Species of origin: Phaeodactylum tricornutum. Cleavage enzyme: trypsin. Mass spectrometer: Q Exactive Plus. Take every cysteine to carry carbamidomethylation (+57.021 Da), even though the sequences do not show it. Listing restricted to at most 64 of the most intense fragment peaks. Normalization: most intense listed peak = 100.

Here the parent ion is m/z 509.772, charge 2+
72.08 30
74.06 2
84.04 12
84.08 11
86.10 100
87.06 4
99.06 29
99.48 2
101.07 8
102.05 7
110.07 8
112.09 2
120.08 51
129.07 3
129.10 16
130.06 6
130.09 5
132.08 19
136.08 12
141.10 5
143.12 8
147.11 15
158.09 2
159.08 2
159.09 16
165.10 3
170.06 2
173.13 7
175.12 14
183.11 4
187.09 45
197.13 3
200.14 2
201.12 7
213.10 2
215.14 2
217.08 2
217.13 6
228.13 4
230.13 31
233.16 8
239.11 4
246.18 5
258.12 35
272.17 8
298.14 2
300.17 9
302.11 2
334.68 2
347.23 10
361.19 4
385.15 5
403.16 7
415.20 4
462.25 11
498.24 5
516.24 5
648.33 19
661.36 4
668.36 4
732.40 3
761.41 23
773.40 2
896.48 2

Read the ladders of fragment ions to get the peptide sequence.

For precursor m/z 509.772 and charge 2+: neutral mass 1017.529 Da.

Take water plus a proton (19.018) as the start and read the y series from the C-terminus:
y1 147.11: +128.09 = K
y2 246.18: +99.07 = V
y3 347.23: +101.05 = T
y4 462.25: +115.02 = D
y5 648.33: +186.08 = W
y6 761.41: +113.08 = L/I
End of the y ladder to MH+: 257.13 = a gap (could be A + W, or E + K, in either order)

Sequence with mass gaps: [257.13]LWDTVK. Each L may be isoleucine.

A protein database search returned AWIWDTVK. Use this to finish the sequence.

257.13 Da is AW, whose residues add up to 257.116.
The whole peptide comes to 1017.528 Da, against 1017.529 measured.

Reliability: high
Identified fragments: {"Imm-V": 72.08, "Imm-T": 74.06, "Imm-K-NH3": 84.08, "Imm-L/I": 86.10, "y1-H2O": 129.10, "y1-NH3": 130.09, "y1": 147.11, "Imm-W": 159.09, "internal-TV-CO": 173.13, "internal-TV-H2O": 183.11, "internal-TV": 201.12, "internal-DT": 217.08, "a2": 230.13, "y2": 246.18, "b2": 258.12, "internal-WI-CO": 272.17, "internal-WI": 300.17, "internal-WD": 302.11, "y3": 347.23, "internal-WDT-H2O": 385.15, "internal-WDT": 403.16, "internal-IWD": 415.20, "y4": 462.25, "internal-IWDT": 516.24, "y5": 648.33, "y6": 761.41}